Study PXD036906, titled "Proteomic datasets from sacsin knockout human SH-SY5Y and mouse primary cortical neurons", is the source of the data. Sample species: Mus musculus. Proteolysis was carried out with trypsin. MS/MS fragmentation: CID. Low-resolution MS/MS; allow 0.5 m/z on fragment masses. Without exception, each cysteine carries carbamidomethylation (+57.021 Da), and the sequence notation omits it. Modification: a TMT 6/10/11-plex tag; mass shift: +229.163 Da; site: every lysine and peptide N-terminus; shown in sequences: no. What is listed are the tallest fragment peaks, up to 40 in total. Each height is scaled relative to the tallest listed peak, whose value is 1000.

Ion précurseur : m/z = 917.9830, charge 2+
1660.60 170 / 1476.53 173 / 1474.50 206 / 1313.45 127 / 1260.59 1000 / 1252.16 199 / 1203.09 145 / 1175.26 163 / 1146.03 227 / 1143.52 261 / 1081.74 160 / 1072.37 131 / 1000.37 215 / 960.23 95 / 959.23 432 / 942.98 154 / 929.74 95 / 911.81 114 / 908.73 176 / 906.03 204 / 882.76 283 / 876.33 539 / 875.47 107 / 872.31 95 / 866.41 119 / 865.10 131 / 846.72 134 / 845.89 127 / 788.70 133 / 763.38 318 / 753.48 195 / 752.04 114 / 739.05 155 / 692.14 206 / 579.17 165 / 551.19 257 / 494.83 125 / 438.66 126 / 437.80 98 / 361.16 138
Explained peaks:
- b6, 876.33
- y8, 959.23
- b5, 763.38
- y10, 1143.52
- a3, 551.19
- b4, 692.14
- b11, 1474.50
- precursor-H2O++, 908.73
- y13, 1476.53
- b13, 1660.60
- b3, 579.17
- y13++, 739.05
- y3, 361.16
- y9, 1072.37
- y12, 1313.45
- y8 13C, 960.23
Proposed sequence: EYGIALPCLLDADR - 99%
PTMs: only the fixed ones | Molecular formula: C78[13C]4H132N19[15N]O25S | Calculated mass: 1833.9498 Da | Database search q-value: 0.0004 | Protein match: NEDD8 ultimate buster 1 (Nub1, P54729) | Precursor neutral mass: 1833.951 Da